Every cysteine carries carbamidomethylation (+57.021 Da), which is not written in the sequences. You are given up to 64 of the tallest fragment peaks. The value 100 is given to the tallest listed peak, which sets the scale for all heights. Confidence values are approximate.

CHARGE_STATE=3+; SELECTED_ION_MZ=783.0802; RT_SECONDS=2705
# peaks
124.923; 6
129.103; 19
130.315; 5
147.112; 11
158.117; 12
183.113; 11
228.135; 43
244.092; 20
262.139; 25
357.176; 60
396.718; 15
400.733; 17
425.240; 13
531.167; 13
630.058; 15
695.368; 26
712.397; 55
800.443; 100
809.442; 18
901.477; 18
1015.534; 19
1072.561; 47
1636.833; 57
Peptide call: INEIKNPPPANSGNTPNTLLDK [0.90]
Modified residues: none; Formula: C101H167N29O35; Theoretical neutral mass: 2346.2179 Da; Precursor error: +0.4 ppm; Bonds covered: 9 of 21; Source protein: Merozoite surface protein 1 (MSP1, Q8I0U8); Protein positions: 337-358; Protein's organism: Plasmodium falciparum; Precursor neutral mass: 2346.219 Da
Matched peaks: 129.103 (y1-H2O) | 147.112 (y1) | 228.135 (b2) | 244.092 (int(NE)) | 262.139 (y2) | 357.176 (b3) | 396.718 (b7-NH3++) | 400.733 (y7++) | 695.368 (b6-NH3) | 712.397 (b6) | 800.443 (y7) | 809.442 (b7) | 1015.534 (y9) | 1072.561 (y10)

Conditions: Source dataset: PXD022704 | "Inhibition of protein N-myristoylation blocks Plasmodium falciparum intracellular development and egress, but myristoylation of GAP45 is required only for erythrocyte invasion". Species of origin: Plasmodium falciparum 3D7. Conditions of this sample: strain: 3D7; material: schizont-stage parasites (saponin-lysed infected erythrocytes); treatment: vehicle (DMSO); time: 11 hours labelling, 34 to 45 hours post-invasion; medium: RPMI 1640 with Albumax II; extract: YnMyr-labelled proteins, neutravidin enriched. Digestion enzyme: trypsin. Instrument for these spectra: Q Exactive.